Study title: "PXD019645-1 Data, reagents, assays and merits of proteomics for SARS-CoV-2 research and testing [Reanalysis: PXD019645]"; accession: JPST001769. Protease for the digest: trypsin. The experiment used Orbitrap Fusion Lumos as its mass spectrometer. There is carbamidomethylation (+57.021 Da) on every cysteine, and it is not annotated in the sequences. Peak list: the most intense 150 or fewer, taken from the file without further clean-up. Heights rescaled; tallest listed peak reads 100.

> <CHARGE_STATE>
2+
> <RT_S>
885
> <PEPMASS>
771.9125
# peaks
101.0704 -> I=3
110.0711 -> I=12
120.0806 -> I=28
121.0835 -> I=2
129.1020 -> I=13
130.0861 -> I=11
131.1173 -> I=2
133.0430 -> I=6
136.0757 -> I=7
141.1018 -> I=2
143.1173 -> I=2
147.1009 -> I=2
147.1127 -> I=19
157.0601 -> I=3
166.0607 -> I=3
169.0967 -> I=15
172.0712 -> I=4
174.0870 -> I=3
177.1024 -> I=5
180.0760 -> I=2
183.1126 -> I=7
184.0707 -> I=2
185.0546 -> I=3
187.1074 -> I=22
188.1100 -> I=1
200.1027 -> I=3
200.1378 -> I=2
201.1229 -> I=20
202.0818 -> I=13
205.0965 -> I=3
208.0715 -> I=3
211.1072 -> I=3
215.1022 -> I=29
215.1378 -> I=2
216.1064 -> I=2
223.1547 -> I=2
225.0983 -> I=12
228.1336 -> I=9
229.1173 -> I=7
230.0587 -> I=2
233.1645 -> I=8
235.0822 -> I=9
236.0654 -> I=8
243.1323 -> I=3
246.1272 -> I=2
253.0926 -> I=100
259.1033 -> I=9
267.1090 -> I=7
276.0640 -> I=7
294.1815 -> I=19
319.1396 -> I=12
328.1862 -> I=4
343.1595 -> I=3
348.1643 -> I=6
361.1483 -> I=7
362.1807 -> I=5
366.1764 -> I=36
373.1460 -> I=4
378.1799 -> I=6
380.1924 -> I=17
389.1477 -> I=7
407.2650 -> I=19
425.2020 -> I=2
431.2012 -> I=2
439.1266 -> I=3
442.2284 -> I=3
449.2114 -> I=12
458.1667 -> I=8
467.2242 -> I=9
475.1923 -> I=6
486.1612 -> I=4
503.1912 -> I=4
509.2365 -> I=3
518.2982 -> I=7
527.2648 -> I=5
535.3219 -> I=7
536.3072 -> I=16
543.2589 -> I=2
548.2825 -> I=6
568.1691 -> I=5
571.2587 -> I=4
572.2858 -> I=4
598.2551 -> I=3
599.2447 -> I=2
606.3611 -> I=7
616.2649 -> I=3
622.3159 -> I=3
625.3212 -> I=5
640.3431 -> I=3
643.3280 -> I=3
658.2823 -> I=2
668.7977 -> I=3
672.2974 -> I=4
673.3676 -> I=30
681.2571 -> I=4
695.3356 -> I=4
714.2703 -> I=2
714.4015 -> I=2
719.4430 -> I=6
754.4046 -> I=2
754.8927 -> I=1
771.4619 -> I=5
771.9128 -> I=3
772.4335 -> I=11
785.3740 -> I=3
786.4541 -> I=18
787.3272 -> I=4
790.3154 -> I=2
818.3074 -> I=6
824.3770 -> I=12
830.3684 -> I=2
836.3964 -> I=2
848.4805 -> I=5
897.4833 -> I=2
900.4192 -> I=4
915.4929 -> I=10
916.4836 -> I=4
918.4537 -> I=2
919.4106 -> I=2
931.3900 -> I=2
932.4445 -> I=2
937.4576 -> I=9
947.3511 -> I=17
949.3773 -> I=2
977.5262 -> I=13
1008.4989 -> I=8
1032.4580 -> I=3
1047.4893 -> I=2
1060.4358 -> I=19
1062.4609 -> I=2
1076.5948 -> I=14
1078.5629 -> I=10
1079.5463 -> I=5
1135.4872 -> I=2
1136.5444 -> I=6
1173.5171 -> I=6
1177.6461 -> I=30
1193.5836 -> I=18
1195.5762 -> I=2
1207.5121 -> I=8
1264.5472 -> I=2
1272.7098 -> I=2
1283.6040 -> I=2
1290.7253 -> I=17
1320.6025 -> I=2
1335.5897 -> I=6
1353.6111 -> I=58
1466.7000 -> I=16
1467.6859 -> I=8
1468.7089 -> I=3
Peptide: DHLTVEELAQFLK
Assignment confidence: fairly high
Modifications: none; Molecular formula: C70H111N17O22; Precursor error: +1.0 ppm; Matched intensity: 38%; Observed mass: 1541.810 Da; Stretches of unproven order: F11-L12
Peak assignments: 101.0704 imm(Q); 110.0711 imm(H); 120.0806 imm(F); 121.0835 imm(F) isotope; 129.1020 y_1-H2O; 130.0861 y_1-NH3; 147.1127 y_1; 225.0983 a_2; 235.0822 b_2-H2O; 253.0926 b_2; 348.1643 b_3-H2O; 366.1764 b_3; 407.2650 y_3; 449.2114 b_4-H2O; 467.2242 b_4; 518.2982 y_4-NH3; 535.3219 y_4; 548.2825 b_5-H2O; 606.3611 y_5; 695.3356 b_6; 714.4015 y_12^2+; 719.4430 y_6; 771.9128 parent^2+; 824.3770 b_7; 848.4805 y_7; 937.4576 b_8; 977.5262 y_8; 1008.4989 b_9; 1076.5948 y_9; 1136.5444 b_10; 1177.6461 y_10; 1272.7098 y_11-H2O; 1290.7253 y_11
Likely interfering peptide: VDLNSNGFICDYELHELFK (3+, m/z 771.70): 215.1022 b_2; 294.1815 y_2; 328.1862 b_3; 442.2284 b_4; 536.3072 y_4; 673.3676 y_5; 786.4541 y_6; 915.4929 y_7; 1193.5836 y_9; 1353.6111 y_10; 1466.7000 y_11